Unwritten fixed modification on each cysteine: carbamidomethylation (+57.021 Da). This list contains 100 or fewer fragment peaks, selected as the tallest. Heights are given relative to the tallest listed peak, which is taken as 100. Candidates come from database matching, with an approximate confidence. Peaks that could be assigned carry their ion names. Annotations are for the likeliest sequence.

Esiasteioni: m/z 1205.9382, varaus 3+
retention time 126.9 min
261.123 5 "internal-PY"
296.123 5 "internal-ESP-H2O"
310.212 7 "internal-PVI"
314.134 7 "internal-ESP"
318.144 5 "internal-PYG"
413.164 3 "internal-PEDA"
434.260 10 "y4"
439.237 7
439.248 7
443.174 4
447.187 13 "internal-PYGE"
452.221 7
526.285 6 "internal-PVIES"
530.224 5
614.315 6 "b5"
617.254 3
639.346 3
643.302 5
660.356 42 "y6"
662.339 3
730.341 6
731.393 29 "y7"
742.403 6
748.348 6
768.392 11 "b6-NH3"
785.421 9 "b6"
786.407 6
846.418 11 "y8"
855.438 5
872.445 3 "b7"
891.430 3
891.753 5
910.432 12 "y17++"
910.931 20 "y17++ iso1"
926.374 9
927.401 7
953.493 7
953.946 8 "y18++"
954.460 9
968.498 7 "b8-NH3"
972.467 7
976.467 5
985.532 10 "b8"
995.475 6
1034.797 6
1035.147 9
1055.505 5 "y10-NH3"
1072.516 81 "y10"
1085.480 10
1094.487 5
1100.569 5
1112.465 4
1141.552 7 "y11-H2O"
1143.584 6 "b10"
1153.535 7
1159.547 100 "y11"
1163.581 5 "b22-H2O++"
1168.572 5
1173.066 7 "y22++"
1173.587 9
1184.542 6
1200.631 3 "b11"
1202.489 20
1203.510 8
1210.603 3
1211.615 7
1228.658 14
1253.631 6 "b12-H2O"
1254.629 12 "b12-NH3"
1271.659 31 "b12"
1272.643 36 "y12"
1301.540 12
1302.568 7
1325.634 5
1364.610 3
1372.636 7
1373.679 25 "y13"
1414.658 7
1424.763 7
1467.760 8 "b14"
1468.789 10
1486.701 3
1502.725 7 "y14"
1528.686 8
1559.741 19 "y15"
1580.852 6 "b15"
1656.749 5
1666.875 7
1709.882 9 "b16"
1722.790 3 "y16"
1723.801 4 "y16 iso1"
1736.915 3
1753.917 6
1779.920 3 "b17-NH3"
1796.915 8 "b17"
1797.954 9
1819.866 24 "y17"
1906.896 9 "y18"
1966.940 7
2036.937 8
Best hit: NKEELK(+43.01)SLGTGAPVIESPYGETISPEDAPESISK
Probability: 0.75
Next best: (+43.01)-NKEELKSLGTGAPVIESPYGETISPEDAPESISK 0.25
Source protein: Cleavage stimulation factor subunit 2 (CSTF2, P33240)
Location: 97-130
Taxon: Homo sapiens
Measured neutral mass: 3614.793 Da

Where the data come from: The sample was sourced from Homo sapiens. Sample conditions: strain: LoVo. Proteins were subjected to digestion with trypsin. Acquired with HCD fragmentation.